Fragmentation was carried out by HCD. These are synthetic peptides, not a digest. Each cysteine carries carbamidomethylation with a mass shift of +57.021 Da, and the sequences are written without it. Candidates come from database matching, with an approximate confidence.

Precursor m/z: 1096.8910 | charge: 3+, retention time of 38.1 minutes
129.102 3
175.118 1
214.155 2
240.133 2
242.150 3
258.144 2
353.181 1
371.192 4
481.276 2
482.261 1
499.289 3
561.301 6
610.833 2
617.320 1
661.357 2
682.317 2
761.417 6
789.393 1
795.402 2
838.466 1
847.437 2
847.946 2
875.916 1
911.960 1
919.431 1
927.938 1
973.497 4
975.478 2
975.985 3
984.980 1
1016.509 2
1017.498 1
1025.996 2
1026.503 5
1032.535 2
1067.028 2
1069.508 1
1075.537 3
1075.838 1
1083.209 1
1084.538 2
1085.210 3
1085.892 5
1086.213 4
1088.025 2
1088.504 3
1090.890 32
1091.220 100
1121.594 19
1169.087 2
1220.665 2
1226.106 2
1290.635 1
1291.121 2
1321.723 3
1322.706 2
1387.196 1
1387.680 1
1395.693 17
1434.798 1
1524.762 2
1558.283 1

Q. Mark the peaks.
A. 175.12 y1, 214.16 a2, 240.13 internal EK-H2O, 242.15 b2, 258.14 internal EK, 353.18 b3-H2O, 371.19 b3, 481.28 b4-H2O, 482.26 b4-NH3, 499.29 b4, 561.30 y9^2, 610.83 y10^2, 661.36 y11^2, 682.32 y5, 761.42 y13^2, 789.39 b14-H2O^2, 795.40 y6, 838.47 b7, 847.44 y15^2, 847.95 y15^2 iso1, 875.92 b16-NH3^2, 911.96 y16^2, 919.43 b17-NH3^2, 927.94 b17^2, 973.50 y26^3, 975.48 b18-H2O^2, 975.99 y17^2, 1016.51 y27^3, 1026.00 b19-H2O^2, 1026.50 b19-NH3^2, 1032.54 y18^2, 1075.54 b20-H2O^2, 1084.54 b20^2, 1090.89 parent-H2O^3, 1091.22 parent-NH3^3, 1121.59 y9, 1169.09 y21^2, 1220.67 y10, 1226.11 y22^2, 1290.64 y23^2, 1321.72 y11, 1387.20 y25-NH3^2, 1395.69 y25^2, 1434.80 y12

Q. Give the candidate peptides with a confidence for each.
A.
1. QLEKPLENGSELQEGDSLTVPTKLSQYER (prob. 0.99)